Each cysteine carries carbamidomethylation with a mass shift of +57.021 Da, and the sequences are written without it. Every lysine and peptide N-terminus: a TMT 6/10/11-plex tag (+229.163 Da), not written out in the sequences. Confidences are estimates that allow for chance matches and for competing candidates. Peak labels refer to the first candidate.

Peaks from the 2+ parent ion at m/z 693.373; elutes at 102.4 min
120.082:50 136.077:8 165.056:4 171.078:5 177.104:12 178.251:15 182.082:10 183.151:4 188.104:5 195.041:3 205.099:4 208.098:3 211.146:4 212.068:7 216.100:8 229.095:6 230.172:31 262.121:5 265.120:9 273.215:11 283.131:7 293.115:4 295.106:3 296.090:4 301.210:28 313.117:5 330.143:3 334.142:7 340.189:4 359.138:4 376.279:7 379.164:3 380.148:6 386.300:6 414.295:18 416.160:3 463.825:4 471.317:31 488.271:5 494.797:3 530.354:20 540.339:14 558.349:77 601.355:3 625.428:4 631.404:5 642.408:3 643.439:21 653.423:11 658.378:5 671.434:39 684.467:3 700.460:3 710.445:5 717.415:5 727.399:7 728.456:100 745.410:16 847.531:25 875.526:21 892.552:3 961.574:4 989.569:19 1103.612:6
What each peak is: [(182.082, "y1+"), (283.131, "y2+"), (301.210, "b1+"), (414.295, "b2+"), (471.317, "b3+"), (558.349, "b4+"), (671.434, "b5+"), (728.456, "b6+"), (875.526, "b7+"), (989.569, "b8+"), (1103.612, "b9+"), (265.120, "y2-H2O+"), (379.164, "y3-H2O+"), (380.148, "y3-NH3+"), (540.339, "b4-H2O+"), (653.423, "b5-H2O+"), (710.445, "b6-H2O+"), (273.215, "a1+"), (386.300, "a2+"), (530.354, "a4+"), (643.439, "a5+"), (700.460, "a6+"), (847.531, "a7+"), (961.574, "a8+"), (177.104, "internal-GF-CO"), (188.104, "internal-NT-CO"), (205.099, "internal-GF"), (216.100, "internal-NT"), (229.095, "internal-NN"), (262.121, "internal-FN"), (330.143, "internal-NNT"), (120.082, "imm(F)"), (136.077, "imm(Y)"), (230.172, "intact tag")]
Ranked matches: {"ALGSLGFNNTY": "very high"}
PTMs: only the fixed ones
Share of listed intensity explained: 80%
Source protein: Substrate-binding region of ABC-type glycine betaine transport system (Dhaf_2802, B8FXA7)
Protein positions: 141-151
Taxon: Desulfitobacterium hafniense
Measured neutral mass: 1384.731 Da
Residues whose order the peaks leave open: none

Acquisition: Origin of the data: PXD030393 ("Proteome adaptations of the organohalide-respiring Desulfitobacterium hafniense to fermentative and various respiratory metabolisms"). Sample from Desulfitobacterium hafniense DCB-2. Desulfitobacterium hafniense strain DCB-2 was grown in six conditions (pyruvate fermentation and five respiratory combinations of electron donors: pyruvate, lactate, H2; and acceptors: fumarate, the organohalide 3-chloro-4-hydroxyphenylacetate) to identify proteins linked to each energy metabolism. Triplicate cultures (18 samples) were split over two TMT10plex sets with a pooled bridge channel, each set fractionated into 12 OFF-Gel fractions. Conditions of this sample: strain: DCB-2; material: cells; extract: OFF-Gel peptide fraction; fraction: 07. Cleavage enzyme: trypsin. How were the spectra acquired? On Orbitrap Fusion Lumos, using HCD.